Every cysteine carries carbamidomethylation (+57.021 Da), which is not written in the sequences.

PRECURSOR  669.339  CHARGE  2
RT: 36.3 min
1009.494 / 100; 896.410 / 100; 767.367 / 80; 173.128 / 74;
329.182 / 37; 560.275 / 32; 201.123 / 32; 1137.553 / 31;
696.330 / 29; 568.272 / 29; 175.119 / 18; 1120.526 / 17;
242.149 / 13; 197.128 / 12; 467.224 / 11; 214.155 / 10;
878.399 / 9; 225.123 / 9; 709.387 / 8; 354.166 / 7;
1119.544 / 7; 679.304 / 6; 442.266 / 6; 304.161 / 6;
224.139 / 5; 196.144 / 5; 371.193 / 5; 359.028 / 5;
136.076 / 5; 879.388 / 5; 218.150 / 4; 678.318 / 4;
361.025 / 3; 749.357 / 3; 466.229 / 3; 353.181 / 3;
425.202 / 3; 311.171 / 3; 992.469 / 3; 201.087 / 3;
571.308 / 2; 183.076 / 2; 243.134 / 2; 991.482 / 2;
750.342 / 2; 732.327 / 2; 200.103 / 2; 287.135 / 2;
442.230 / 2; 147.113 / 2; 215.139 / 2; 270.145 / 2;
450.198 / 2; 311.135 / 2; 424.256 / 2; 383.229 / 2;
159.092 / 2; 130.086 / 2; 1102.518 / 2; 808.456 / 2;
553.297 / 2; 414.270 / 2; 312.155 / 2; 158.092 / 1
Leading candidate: SLQLEAQTYER (almost certain)
Elemental formula: C57H92N16O21; Share of listed intensity explained: 91%; Backbone bonds with an ion: 9 of 10; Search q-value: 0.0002; From protein: E3 ubiquitin-protein ligase ARIH2 (Arih2, Q9Z1K6); Protein positions: 377-387; Organism: Mus musculus; Residues the ladder does not order: S1-L2
Identified fragments:
- Imm-Y, 136.076
- y1-NH3, 158.092
- a2, 173.128
- y1, 175.119
- int(EA-H2O), 183.076
- int(AQ), 200.103
- int(EA), 201.087
- b2, 201.123
- int(LQ-CO), 214.155
- int(LE-CO), 215.139
- int(LE-H2O), 225.123
- int(LQ), 242.149
- int(LE), 243.134
- y2-NH3, 287.135
- y2, 304.161
- b3-H2O, 311.171
- b3-NH3, 312.155
- b3, 329.182
- int(QLE-H2O), 353.181
- int(QLE), 371.193
- a4, 414.270
- b4-H2O, 424.256
- int(QLEA), 442.230
- b4, 442.266
- y3-NH3, 450.198
- y3, 467.224
- b5-H2O, 553.297
- y9-H2O²⁺, 560.275
- y4, 568.272
- b5, 571.308
- y5-H2O, 678.318
- y5-NH3, 679.304
- y5, 696.330
- y6-H2O, 749.357
- y6-NH3, 750.342
- y6, 767.367
- y7-H2O, 878.399
- y7-NH3, 879.388
- y7, 896.410
- y8-H2O, 991.482
- y8-NH3, 992.469
- y8, 1009.494
- y9-H2O, 1119.544
- y9-NH3, 1120.526
- y9, 1137.553

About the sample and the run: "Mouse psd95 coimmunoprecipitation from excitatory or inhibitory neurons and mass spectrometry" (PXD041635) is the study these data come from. Biological source: Mus musculus. Sample details: genotype: PSD95-GFP knock-in, Cre in vGAT inhibitory neurons; neuron type: inhibitory; extract: GFP nanobody pull-down of PSD95 complexes. The digesting enzyme was trypsin. Peptides were fragmented with HCD and the spectra were recorded on LTQ.